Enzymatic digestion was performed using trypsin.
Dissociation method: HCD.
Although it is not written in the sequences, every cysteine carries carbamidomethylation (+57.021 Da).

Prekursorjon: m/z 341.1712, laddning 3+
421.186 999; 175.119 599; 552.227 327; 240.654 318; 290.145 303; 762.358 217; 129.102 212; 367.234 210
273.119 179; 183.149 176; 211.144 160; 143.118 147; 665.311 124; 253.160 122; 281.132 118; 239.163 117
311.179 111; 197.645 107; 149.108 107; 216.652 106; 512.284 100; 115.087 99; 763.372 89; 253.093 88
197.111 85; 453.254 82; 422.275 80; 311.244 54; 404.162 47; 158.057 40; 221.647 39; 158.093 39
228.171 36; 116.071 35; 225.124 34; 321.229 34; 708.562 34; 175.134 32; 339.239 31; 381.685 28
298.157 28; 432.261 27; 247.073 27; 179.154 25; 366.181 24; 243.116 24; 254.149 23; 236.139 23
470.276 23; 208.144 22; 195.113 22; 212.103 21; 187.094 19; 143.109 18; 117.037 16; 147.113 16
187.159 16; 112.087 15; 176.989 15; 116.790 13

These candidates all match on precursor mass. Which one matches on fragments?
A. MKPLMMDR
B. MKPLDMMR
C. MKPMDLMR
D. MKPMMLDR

The answer is A. Count of matched b and y ions: 8 for A, 6 for B, 4 for C and 5 for D.

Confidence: very strong
Ions assigned:
m/z 421.186: y3
m/z 175.119: y1
m/z 552.227: y4
m/z 290.145: y2
m/z 762.358: y6
m/z 273.119: y2-NH3
m/z 183.149: internal PL-CO
m/z 211.144: internal PL
m/z 665.311: y5
m/z 453.254: b4-NH3
m/z 404.162: y3-NH3
m/z 158.093: y1-NH3
m/z 339.239: internal KPL
m/z 381.685: y6 2+
m/z 247.073: internal MD
m/z 243.116: b2-NH3
m/z 470.276: b4
m/z 112.087: R-NH3 immonium